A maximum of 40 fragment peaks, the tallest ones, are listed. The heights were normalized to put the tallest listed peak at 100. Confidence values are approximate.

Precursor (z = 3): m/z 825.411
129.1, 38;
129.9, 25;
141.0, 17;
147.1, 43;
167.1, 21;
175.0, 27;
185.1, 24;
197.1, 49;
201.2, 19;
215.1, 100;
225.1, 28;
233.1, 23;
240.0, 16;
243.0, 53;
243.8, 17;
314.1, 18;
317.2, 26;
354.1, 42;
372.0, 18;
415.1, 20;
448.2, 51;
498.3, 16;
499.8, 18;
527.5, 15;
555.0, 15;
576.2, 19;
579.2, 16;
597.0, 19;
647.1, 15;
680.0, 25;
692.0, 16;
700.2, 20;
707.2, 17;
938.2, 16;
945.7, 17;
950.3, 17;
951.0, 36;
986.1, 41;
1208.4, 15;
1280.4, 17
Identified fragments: 147.1 -> y(1) +K | 317.2 -> y(3) +GL | 448.2 -> y(4) +M | 579.2 -> y(5) +M | 700.2 -> y(13)²⁺ | 950.3 -> y(17)²⁺ | 986.1 -> y(18)²⁺ +A | 243.0 -> b(2) +EI | 372.0 -> b(3) +E | 129.1 -> y(1)-H2O | 225.1 -> b(2)-H2O | 354.1 -> b(3)-H2O | 215.1 -> a(2)
What it could be: {"EIEMASEERPPAQALEIMMGLK as its M+1 isotope": "very likely, 90%"}
Mods: none
Formula: C105H177N27O35S3
Theoretical neutral mass: 2472.2063 Da
Matched intensity: 47%
Bonds covered: 9 of 21
Neutral mass: 2473.211 Da (M+1 peak)

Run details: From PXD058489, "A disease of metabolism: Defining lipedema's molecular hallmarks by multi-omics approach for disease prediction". This one is from Homo sapiens. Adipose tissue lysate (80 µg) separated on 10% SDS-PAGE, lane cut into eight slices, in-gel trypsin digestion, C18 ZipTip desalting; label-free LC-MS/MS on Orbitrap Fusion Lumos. Experimental condition: run type: fraction series; material: subcutaneous adipose tissue; fraction: gel slice 1. Proteolysis: trypsin. Mass spectrometer used: Orbitrap Fusion Lumos. Fragment m/z values are accurate only to about 0.5.